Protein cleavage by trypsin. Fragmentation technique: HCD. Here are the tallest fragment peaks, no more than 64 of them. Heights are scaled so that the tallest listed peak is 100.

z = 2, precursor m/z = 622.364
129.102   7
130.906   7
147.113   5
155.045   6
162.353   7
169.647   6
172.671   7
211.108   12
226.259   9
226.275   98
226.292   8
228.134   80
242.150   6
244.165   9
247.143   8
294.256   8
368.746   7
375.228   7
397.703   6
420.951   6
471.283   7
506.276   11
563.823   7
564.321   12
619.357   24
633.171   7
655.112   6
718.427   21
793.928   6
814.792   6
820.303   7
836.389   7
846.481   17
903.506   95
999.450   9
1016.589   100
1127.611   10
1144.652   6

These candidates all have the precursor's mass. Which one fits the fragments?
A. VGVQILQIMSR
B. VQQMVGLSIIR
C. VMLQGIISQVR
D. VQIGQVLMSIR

D - VQIGQVLMSIR.

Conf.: near certain
Fragment ions: 506.28 (y4), 619.36 (y5), 718.43 (y6), 846.48 (y7), 903.51 (y8), 1016.59 (y9), 1144.65 (y10), 228.13 (b2), 1127.61 (y10-17), 563.82 (y10-18^2), 564.32 (y10-17^2), 211.11 (b2-17), 242.15 (int. QI)